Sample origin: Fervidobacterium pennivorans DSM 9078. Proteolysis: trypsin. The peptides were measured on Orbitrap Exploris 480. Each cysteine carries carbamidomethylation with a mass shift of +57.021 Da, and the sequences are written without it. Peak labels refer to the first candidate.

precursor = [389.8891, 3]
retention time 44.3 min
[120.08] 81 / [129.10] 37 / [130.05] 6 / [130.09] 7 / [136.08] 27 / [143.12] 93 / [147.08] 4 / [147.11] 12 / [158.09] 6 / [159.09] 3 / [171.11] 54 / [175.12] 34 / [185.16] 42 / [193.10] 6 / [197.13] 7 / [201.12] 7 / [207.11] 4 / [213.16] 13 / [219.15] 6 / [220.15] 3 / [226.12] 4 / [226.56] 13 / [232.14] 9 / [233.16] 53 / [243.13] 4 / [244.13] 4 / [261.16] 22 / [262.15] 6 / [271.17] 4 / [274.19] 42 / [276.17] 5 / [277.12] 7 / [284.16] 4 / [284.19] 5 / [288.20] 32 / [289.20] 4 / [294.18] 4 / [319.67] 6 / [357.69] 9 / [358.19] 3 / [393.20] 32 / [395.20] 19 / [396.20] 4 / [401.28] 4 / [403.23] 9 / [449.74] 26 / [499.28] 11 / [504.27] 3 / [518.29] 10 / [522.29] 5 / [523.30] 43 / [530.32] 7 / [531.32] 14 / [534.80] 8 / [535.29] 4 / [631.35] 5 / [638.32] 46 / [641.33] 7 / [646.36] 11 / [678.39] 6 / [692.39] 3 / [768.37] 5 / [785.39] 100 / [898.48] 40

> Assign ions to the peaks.
y1 (175.12), y2 (232.14), y3 (395.20), y4 (523.30), y4 2+ (262.15), y5 (638.32), y5 2+ (319.67), y6 (785.39), y6 2+ (393.20), y7 (898.48), y7 2+ (449.74), y8 2+ (499.28), y9 2+ (534.80), b2 (171.11), y1-NH3 (158.09), y6-NH3 (768.37), a2 (143.12), int. VI-CO (185.16), int. VI (213.16), int. IF-CO (233.16), int. DK (244.13), int. IF (261.16), int. AVI (284.19), imm(F) (120.08), imm(Y) (136.08)

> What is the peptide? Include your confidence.
* VAVIFDKYGR [99%]

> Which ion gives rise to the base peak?
The ion at m/z 785.39 is y6, corresponding to the last 6 residues (FDKYGR), charge 1+.

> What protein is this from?
Heat-inducible transcription repressor HrcA (hrcA, H9UEI4), residues 314 to 323.

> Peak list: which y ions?
y1, y2, y3, y4, y5, y6, y7, y8 and y9.